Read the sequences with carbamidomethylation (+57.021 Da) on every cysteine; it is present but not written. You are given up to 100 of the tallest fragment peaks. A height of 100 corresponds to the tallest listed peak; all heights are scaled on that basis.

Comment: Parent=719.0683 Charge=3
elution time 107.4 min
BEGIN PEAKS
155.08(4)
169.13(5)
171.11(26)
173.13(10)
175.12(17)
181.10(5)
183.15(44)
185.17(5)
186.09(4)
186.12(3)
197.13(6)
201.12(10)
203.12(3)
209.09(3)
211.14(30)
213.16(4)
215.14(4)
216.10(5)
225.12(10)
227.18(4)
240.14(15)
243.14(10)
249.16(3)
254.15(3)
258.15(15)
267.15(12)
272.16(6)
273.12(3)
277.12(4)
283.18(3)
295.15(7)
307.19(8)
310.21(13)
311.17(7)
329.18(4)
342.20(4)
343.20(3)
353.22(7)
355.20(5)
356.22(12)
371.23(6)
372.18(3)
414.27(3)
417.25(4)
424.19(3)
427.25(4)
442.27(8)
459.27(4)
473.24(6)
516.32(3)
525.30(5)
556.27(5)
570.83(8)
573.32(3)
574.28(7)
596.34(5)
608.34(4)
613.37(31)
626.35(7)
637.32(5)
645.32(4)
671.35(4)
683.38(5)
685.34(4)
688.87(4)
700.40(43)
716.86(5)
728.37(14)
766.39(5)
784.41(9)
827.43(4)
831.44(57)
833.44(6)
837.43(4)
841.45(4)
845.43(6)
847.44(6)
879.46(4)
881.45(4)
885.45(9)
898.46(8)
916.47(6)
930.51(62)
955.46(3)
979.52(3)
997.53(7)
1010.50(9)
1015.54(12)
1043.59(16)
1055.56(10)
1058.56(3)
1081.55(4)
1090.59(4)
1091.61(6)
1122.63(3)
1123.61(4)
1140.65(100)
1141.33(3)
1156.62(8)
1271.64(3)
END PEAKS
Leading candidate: AVSLATTGTNVPIVMSPVLER
P(correct): 99%
Cleavages seen: 14 of 20; Stretches of unproven order: A1-V2, T6-N10, L19-E20
Fragment matches: internal VP-CO at 169.13, b2 at 171.11, internal SL-CO at 173.13, y1 at 175.12, internal PI-CO at 183.15, internal IV-CO at 185.17, internal VP at 197.13, internal SL at 201.12, internal PI at 211.14, internal IV at 213.16, internal LE-CO at 215.14, internal TN at 216.10, internal LE-H2O at 225.12, b3-H2O at 240.14, internal LE at 243.14, internal SLA-H2O at 254.15, b3 at 258.15, internal SLA at 272.16, internal GTN at 273.12, y5++ at 307.19, internal VPI at 310.21, internal NVP at 311.17, internal VLE at 342.20, b4-H2O at 353.22, b4 at 371.23, a5 at 414.27, y3 at 417.25, b5 at 442.27, y4 at 516.32, b6-H2O at 525.30, y10++ at 570.83, y5-NH3 at 596.34, y5 at 613.37, b7-H2O at 626.35, b8-H2O at 683.38, y6 at 700.40, y7 at 831.44, b10-H2O at 898.46, b10 at 916.47, y8 at 930.51, b11-H2O at 997.53, b11 at 1015.54, y9 at 1043.59, y10 at 1140.65

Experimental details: Sample organism: Bombyx mori. Sample details: material: whole animal; time: pupa, day 3 post-pupation; stage: pupa. Proteins were cut into peptides with trypsin. Fragmentation was carried out by HCD, with Orbitrap Exploris 480 as the instrument.